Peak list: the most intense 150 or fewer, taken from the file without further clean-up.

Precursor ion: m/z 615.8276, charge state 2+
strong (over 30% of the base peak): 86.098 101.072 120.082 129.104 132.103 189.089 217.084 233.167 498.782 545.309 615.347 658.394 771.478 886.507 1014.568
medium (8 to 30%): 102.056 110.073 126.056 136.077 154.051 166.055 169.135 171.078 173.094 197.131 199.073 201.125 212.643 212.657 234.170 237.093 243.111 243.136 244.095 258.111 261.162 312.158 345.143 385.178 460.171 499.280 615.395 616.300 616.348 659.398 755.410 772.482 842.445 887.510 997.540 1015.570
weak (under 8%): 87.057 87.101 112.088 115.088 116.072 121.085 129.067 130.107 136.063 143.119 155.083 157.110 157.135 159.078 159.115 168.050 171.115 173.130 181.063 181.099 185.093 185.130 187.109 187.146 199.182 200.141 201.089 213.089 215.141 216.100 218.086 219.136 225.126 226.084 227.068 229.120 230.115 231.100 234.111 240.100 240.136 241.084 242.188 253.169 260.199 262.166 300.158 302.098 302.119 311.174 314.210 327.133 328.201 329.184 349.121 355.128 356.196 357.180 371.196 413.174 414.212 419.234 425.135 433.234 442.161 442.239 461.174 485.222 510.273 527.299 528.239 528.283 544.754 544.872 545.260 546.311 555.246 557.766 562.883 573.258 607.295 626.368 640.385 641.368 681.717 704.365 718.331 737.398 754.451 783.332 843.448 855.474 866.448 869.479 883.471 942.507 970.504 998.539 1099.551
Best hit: SEQDILRQEL (near certain, 99%)
Elemental formula: C51H87N15O20 | Calculated monoisotopic mass: 1229.6252 Da | Explained intensity: 57% | Bond coverage: 8 of 9 | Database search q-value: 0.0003
Peaks accounted for: 86.10 (Imm-L/I), 87.10 (Imm-L/I+i), 101.07 (Imm-Q), 102.06 (Imm-E), 112.09 (Imm-R-NH3), 132.10 (y1), 189.09 (a2), 199.07 (b2-H2O), 201.13 (int DI-CO), 216.10 (int QD-CO), 217.08 (b2), 218.09 (b2+i), 229.12 (int DI), 230.12 (int EQ-CO), 240.10 (int EQ-H2O), 243.14 (y2-H2O), 244.10 (int QD), 258.11 (int EQ), 327.13 (b3-H2O), 345.14 (b3), 357.18 (int QDI), 371.20 (y3-H2O), 414.21 (int RQE), 442.16 (b4-H2O), 460.17 (b4), 461.17 (b4+i), 498.78 (y8-H2O^2), 499.28 (y8-H2O^2+i), 527.30 (y4-H2O), 528.28 (y4-NH3), 545.26 (a5), 545.31 (y4), 546.31 (y4+i), 555.25 (b5-H2O), 573.26 (b5), 640.39 (y5-H2O), 641.37 (y5-NH3), 658.39 (y5), 659.40 (y5+i), 754.45 (y6-NH3), 771.48 (y6), 772.48 (y6+i), 842.45 (b7), 843.45 (b7+i), 869.48 (y7-NH3), 886.51 (y7), 887.51 (y7+i), 942.51 (a8), 970.50 (b8), 997.54 (y8-NH3), 998.54 (y8-NH3+i), 1014.57 (y8), 1015.57 (y8+i), 1099.55 (b9)

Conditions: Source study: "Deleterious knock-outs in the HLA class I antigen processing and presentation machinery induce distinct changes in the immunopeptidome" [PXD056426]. The biological material was derived from Homo sapiens. The analysis was done without digesting the sample with a protease. Instrument: Q Exactive HF (fragmentation by HCD).